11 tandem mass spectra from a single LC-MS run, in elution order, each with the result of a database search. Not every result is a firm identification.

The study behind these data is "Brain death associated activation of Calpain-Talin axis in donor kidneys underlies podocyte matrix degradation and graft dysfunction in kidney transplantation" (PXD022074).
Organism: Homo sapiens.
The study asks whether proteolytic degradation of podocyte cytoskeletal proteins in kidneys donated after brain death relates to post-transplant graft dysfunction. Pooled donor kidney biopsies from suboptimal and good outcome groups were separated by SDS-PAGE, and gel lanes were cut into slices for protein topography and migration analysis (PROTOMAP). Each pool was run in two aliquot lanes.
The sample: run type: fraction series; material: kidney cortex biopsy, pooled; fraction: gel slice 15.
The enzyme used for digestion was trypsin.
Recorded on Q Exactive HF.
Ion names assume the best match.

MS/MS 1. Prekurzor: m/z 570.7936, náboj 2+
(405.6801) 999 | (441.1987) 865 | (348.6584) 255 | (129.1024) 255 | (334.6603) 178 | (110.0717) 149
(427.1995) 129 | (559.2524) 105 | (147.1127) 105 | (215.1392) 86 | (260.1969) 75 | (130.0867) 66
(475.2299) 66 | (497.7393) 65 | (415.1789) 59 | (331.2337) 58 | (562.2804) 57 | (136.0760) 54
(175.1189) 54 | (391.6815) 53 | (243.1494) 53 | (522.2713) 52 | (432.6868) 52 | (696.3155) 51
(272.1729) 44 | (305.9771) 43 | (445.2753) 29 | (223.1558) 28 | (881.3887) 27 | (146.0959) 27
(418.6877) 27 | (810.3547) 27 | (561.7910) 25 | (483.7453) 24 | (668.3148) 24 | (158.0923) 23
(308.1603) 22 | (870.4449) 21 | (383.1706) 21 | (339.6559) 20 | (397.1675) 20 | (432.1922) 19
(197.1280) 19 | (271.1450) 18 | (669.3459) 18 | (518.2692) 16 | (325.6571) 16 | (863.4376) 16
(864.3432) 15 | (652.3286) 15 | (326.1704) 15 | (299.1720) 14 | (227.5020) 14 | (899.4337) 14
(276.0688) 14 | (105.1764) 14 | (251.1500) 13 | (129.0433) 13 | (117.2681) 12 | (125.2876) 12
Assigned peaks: 147.1127 (y1), 260.1969 (y2), 331.2337 (y3), 445.2753 (y4), 870.4449 (y8), 271.1450 (b2), 559.2524 (b5), 696.3155 (b6), 348.6584 (b6(2+)), 810.3547 (b7), 405.6801 (b7(2+)), 881.3887 (b8), 441.1987 (b8(2+)), 497.7393 (b9(2+)), 129.1024 (y1-H2O), 130.0867 (y1-NH3), 339.6559 (b6-H2O(2+)), 397.1675 (b7-NH3(2+)), 432.1922 (b8-H2O(2+)), 432.6868 (b8-NH3(2+)), 243.1494 (a2), 668.3148 (a6), 561.7910 (prec-H2O(2+)), 562.2804 (prec-NH3(2+)), 299.1720 (internal-NAL), 110.0717 (H immonium)
Match: (+26)-PFSNSHNALK
Confidence: 0.90
Modified residues: an acetaldehyde adduct on the N-terminus
Calculated monoisotopic mass: 1139.5724 Da
Backbone bonds with an ion: 6 of 9
Order not shown by the fragments: P1-F2, S3-S5

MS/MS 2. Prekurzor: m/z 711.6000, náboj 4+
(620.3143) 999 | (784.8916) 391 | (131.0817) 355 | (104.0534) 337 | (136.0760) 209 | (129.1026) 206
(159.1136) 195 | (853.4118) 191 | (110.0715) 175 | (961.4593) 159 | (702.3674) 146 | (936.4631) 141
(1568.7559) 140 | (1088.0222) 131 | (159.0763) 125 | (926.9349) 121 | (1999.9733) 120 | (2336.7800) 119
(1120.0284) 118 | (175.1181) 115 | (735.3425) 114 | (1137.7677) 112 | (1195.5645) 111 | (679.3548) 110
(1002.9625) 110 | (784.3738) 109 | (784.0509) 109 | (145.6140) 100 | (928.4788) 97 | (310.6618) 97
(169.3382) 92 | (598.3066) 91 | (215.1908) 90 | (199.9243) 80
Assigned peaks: 961.4593 (y8), 1195.5645 (y10), 1568.7559 (y13), 784.8916 (y13(2+)), 853.4118 (y14(2+)), 926.9349 (y15(2+)), 1120.0284 (y19(2+)), 159.0763 (b2), 129.1026 (y1-H2O), 131.0817 (a2), 104.0534 (M immonium), 110.0715 (H immonium), 136.0760 (Y immonium)
Match: SAMSVQSSLVM(ox)HPIYAYGSEEQRQK via the M+1 peak
Confidence: 0.85
Alternative assignments: another sequence or form, probability 0.15
Modified residues: oxidation on M11
Chemical formula: C121H192N34O41S2
Calculated monoisotopic mass: 2841.3426 Da
Backbone bonds with an ion: 7 of 24
Order not shown by the fragments: S1-A2, M3-Q6, S7-V10, P13-Y15, A16-Y17, G18-K25

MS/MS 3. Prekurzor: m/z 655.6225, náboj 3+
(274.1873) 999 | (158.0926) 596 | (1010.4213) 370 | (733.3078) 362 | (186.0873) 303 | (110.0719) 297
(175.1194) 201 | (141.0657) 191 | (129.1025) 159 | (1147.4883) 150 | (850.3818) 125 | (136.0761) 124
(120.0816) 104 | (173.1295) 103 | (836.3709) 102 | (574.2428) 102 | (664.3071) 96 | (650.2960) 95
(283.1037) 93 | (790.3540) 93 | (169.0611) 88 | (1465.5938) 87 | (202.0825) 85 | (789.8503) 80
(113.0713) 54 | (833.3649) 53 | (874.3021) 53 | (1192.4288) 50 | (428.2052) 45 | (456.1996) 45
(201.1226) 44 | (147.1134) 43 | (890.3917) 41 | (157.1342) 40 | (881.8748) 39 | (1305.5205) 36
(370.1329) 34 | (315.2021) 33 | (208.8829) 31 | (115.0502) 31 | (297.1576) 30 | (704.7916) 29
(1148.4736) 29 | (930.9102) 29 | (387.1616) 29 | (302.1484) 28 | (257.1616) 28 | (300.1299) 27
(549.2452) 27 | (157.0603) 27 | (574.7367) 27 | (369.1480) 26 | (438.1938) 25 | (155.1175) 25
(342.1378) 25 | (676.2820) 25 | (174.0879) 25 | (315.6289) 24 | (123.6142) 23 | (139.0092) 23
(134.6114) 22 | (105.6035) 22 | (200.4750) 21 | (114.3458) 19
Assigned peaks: 175.1194 (y1), 274.1873 (y2), 549.2452 (y4), 650.2960 (y5), 836.3709 (y6), 1010.4213 (y7), 1147.4883 (y8), 574.2428 (y8(2+)), 676.2820 (y10(2+)), 704.7916 (y11(2+)), 733.3078 (y12(2+)), 789.8503 (y13(2+)), 833.3649 (y14(2+)), 890.3917 (y15(2+)), 186.0873 (b2), 300.1299 (b3), 387.1616 (b4), 257.1616 (y2-NH3), 881.8748 (y15-NH3(2+)), 169.0611 (b2-NH3), 283.1037 (b3-NH3), 369.1480 (b4-H2O), 370.1329 (b4-NH3), 158.0926 (a2), 115.0502 (internal-GG), 173.1295 (internal-SL-CO), 174.0879 (internal-NS-CO), 201.1226 (internal-SL), 202.0825 (internal-NS), 110.0719 (H immonium), 120.0816 (F immonium), 790.3540 (y13(2+)+i)
Match: NANSLGGGFHC(pam)WTC(cam)DVR
Confidence: 0.90
Modified residues: propionamide on C11 and carbamidomethylation on C14
Chemical formula: C82H121N27O26S2
Calculated monoisotopic mass: 1963.8417 Da
Backbone bonds with an ion: 13 of 16
Order not shown by the fragments: N1-A2, G8-F9, C14-D15

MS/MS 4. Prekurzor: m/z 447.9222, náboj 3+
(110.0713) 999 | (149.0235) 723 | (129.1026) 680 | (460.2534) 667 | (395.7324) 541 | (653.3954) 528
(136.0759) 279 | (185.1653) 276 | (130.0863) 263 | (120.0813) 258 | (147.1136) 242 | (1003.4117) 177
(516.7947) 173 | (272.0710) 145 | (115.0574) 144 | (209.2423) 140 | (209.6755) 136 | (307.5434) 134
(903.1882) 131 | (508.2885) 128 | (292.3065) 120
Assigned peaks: 147.1136 (y1), 653.3954 (b5), 395.7324 (b6(2+)), 460.2534 (b7(2+)), 516.7947 (b8(2+)), 129.1026 (y1-H2O), 130.0863 (y1-NH3), 110.0713 (H immonium), 136.0759 (Y immonium)
Match: (ac)-LREVLHELYK
Confidence: 0.60
Alternative assignments: another sequence or form, probability 0.40

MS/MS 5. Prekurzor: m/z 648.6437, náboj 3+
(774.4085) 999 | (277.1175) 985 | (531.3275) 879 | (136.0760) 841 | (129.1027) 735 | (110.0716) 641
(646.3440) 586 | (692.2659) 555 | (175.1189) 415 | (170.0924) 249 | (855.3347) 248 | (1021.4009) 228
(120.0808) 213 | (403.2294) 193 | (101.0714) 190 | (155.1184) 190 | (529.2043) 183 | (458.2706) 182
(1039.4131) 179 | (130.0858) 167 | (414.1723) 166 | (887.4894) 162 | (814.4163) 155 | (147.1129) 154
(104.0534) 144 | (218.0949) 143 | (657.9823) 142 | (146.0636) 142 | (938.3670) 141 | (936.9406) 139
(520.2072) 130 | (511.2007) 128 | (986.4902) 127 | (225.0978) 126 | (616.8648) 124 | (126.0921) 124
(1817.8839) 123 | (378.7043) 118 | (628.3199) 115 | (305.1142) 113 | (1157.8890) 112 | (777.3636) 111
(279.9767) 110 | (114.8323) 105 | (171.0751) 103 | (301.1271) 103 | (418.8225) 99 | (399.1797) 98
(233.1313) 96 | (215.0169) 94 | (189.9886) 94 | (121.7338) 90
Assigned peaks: 147.1129 (y1), 531.3275 (y4), 646.3440 (y5), 774.4085 (y6), 887.4894 (y7), 305.1142 (b2), 529.2043 (b4), 692.2659 (b5), 855.3347 (b6), 129.1027 (y1-H2O), 130.0858 (y1-NH3), 378.7043 (y6-H2O(2+)), 511.2007 (b4-H2O), 938.3670 (b7-H2O), 1039.4131 (b8-H2O), 520.2072 (b8-H2O(2+)), 277.1175 (a2), 225.0978 (internal-SH), 301.1271 (internal-HY), 101.0714 (Q immonium), 110.0716 (H immonium), 136.0760 (Y immonium)
Match: (+26)-DYSHYYTTIQDLRDK
Confidence: 0.80
Alternative assignments: another sequence or form, probability 0.20

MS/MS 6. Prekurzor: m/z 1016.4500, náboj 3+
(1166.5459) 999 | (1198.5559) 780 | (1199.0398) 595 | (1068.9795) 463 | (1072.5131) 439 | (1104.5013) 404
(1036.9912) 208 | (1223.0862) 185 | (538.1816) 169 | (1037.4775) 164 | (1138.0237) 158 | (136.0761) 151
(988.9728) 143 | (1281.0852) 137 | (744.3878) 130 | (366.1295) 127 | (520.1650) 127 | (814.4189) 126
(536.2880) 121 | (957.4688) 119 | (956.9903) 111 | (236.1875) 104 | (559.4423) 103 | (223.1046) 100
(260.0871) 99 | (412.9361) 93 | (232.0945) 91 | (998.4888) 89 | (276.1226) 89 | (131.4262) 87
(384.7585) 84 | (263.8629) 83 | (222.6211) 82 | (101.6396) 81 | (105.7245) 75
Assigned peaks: 744.3878 (y7), 536.2880 (y10(2+)), 988.9728 (y19(2+)), 1068.9795 (y20(2+)), 1104.5013 (y21(2+)), 1198.5559 (y23(2+)), 260.0871 (b3), 538.1816 (b5), 1036.9912 (y20-CH4SO(2+)), 1072.5131 (y21-CH4SO(2+)), 1166.5459 (y23-CH4SO(2+)), 520.1650 (b5-H2O), 232.0945 (a3), 366.1295 (internal-SYD), 136.0761 (Y immonium)
Match: N(deam)GSYDIGMAC(cam)GVESM(ox)SLADRGNPGNITSR via the M+1 peak
Confidence: 0.90
Modified residues: deamidation on N1, carbamidomethylation on C10 and oxidation on M15
Chemical formula: C121H196N38O48S3
Calculated monoisotopic mass: 3045.3226 Da
Backbone bonds with an ion: 8 of 28
Order not shown by the fragments: N1-S3, Y4-D5, G7-M8, G11-D19, R20-N22, P23-R29

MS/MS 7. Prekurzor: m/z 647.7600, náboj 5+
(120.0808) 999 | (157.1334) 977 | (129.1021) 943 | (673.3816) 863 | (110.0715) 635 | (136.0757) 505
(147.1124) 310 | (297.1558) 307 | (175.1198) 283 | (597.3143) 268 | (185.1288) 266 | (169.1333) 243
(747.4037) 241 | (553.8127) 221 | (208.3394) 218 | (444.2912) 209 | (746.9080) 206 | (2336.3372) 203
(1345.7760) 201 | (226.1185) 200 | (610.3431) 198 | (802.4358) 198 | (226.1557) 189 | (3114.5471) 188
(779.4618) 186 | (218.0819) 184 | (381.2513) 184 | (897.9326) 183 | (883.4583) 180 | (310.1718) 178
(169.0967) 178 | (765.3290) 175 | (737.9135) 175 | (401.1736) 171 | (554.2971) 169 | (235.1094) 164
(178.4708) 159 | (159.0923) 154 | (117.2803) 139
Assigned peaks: 147.1124 (y1), 1345.7760 (y11), 673.3816 (y11(2+)), 746.9080 (y12(2+)), 235.1094 (b2), 553.8127 (b10(2+)), 610.3431 (b11(2+)), 129.1021 (y1-H2O), 737.9135 (y12-H2O(2+)), 802.4358 (y13-NH3(2+)), 226.1185 (internal-PGA), 297.1558 (internal-PAQ), 381.2513 (internal-PVLA), 110.0715 (H immonium), 120.0808 (F immonium), 747.4037 (y12(2+)+i)
Match: FSPKEHPVLALPGAPAQFPVLEEHRPLQK via the M+2 peak
Confidence: 0.55
Alternative assignments: another sequence or form, probability 0.45

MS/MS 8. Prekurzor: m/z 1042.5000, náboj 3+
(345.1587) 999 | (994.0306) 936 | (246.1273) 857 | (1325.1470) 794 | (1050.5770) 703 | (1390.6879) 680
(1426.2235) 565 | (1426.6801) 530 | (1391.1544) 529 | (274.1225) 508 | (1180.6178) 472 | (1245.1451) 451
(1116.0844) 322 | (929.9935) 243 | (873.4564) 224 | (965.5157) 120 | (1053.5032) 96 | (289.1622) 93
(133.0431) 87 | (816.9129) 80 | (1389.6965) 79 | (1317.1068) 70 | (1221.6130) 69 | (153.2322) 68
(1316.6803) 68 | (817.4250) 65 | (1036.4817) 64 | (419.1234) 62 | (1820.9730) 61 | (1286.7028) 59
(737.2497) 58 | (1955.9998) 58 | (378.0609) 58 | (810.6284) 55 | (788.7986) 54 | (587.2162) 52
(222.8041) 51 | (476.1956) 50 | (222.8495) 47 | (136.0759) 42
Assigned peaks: 1053.5032 (y10), 1221.6130 (y12), 1389.6965 (y14), 816.9129 (y16(2+)), 873.4564 (y17(2+)), 929.9935 (y18(2+)), 965.5157 (y19(2+)), 994.0306 (y20(2+)), 1050.5770 (y21(2+)), 1116.0844 (y22(2+)), 1180.6178 (y23(2+)), 1245.1451 (y24(2+)), 1325.1470 (y25(2+)), 1390.6879 (y26(2+)), 274.1225 (b2), 345.1587 (b3), 476.1956 (b4), 1036.4817 (b19(2+)), 133.0431 (a1), 246.1273 (a2), 419.1234 (internal-C(cam)EE)
Match: C(cam)LAMC(cam)EEMLGALLSRPAPAPSPAPTPAC(cam)R via the M+1 peak
Confidence: 0.99
Modified residues: carbamidomethylation on C1, carbamidomethylation on C5 and carbamidomethylation on C28
Chemical formula: C131H218N38O40S5
Calculated monoisotopic mass: 3123.4796 Da
Backbone bonds with an ion: 15 of 28
Order not shown by the fragments: C1-L2, S14-R15, P16-A17, P18-A19, P20-R29

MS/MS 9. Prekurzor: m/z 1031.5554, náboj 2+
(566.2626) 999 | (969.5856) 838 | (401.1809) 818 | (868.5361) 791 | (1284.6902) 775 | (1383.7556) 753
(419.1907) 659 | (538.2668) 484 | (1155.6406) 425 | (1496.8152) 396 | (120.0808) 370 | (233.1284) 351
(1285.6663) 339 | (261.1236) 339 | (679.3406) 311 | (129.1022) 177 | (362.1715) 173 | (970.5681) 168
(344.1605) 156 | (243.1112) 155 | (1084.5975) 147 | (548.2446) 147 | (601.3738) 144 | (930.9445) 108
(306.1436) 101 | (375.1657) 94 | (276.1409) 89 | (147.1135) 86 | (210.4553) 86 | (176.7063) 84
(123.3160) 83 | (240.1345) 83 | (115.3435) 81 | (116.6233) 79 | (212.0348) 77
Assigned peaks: 147.1135 (y1), 601.3738 (y5), 868.5361 (y8), 969.5856 (y9), 1084.5975 (y10), 1155.6406 (y11), 1284.6902 (y12), 1383.7556 (y13), 1496.8152 (y14), 261.1236 (b2), 362.1715 (b3), 419.1907 (b4), 566.2626 (b5), 679.3406 (b6), 129.1022 (y1-H2O), 243.1112 (b2-H2O), 344.1605 (b3-H2O), 401.1809 (b4-H2O), 548.2446 (b5-H2O), 233.1284 (a2), 538.2668 (a5), 306.1436 (internal-FTG), 120.0808 (F immonium)
Match: (ac)-AFTGFIVEADTPGIQIGRK
Confidence: 0.90
Modified residues: acetylation on the N-terminus
Chemical formula: C94H148N24O28
Calculated monoisotopic mass: 2061.0895 Da
Backbone bonds with an ion: 12 of 18
Order not shown by the fragments: A1-F2, P12-I14, Q15-R18

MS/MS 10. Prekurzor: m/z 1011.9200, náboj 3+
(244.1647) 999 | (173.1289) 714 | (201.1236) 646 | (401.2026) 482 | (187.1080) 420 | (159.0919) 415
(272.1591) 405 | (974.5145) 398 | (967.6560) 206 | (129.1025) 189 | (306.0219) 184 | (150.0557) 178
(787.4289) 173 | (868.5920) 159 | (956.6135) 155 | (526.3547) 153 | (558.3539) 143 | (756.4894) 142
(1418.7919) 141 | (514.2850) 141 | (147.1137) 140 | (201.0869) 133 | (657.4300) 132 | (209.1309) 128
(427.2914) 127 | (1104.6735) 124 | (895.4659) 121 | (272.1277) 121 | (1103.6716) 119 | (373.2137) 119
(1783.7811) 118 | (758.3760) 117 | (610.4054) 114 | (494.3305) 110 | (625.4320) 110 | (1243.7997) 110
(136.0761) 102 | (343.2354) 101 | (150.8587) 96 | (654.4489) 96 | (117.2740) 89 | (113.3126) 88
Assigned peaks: 147.1137 (y1), 244.1647 (y2), 343.2354 (y3), 654.4489 (y6), 868.5920 (y8), 967.6560 (y9), 1243.7997 (y11), 201.1236 (b2), 272.1591 (b3), 401.2026 (b4), 514.2850 (b5), 787.4289 (b14(2+)), 895.4659 (b16(2+)), 129.1025 (y1-H2O), 173.1289 (a2), 201.0869 (internal-AE), 427.2914 (internal-LVTL), 136.0761 (Y immonium)
Match: SLAEIVKKDDFVLDSEYLVTLLVVVPK via the M+1 peak
Confidence: 0.90
Modified residues: none
Chemical formula: C142H234N30O42
Calculated monoisotopic mass: 3031.7097 Da
Backbone bonds with an ion: 12 of 26
Order not shown by the fragments: S1-L2, V6-D14, S15-E16, Y17-L18, T20-L21, L22-V24

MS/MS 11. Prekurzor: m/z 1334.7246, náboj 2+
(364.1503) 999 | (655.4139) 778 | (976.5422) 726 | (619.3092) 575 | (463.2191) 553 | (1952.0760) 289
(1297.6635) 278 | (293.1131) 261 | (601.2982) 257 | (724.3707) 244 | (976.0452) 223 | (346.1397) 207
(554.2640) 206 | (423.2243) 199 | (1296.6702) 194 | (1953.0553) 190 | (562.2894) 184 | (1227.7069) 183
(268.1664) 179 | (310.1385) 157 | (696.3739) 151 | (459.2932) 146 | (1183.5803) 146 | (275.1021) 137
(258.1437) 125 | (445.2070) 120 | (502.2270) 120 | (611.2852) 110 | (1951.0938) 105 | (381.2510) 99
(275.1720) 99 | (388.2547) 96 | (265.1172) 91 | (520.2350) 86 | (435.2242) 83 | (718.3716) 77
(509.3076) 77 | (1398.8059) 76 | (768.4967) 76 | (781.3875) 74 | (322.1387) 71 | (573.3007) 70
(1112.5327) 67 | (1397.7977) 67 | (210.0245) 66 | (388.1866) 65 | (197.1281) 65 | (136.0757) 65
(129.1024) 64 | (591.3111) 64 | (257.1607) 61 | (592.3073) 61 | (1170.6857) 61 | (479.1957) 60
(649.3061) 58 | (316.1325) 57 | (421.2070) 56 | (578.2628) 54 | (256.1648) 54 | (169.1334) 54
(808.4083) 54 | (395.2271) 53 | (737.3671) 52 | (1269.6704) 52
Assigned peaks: 275.1720 (y2), 388.2547 (y3), 459.2932 (y4), 655.4139 (y6), 768.4967 (y7), 1170.6857 (y11), 1227.7069 (y12), 1397.7977 (y14), 1951.0938 (y19), 976.0452 (y19(2+)), 293.1131 (b2), 364.1503 (b3), 463.2191 (b4), 562.2894 (b5), 619.3092 (b6), 718.3716 (b7), 129.1024 (y1-H2O), 257.1607 (y2-H2O), 258.1437 (y2-NH3), 275.1021 (b2-H2O), 346.1397 (b3-H2O), 445.2070 (b4-H2O), 601.2982 (b6-H2O), 265.1172 (a2), 435.2242 (a4), 591.3111 (a6), 169.1334 (internal-VP-CO), 197.1281 (internal-VP), 256.1648 (internal-VVG), 268.1664 (internal-IGP), 310.1385 (internal-PPD), 381.2510 (internal-AIPV), 423.2243 (internal-PPDI), 509.3076 (internal-PVALQ), 554.2640 (internal-PPDIM), 611.2852 (internal-PPDIMG), 136.0757 (Y immonium), 1398.8059 (y14+i)
Match: (ac)-SYAVVGVPPDIMGIGPAYAIPVALQK
Confidence: 0.90
Modified residues: acetylation on the N-terminus
Chemical formula: C125H198N28O34S
Calculated monoisotopic mass: 2667.4346 Da
Backbone bonds with an ion: 14 of 25
Order not shown by the fragments: S1-Y2, P8-M12, G13-I14, P16-A19, P21-V22, Q25-K26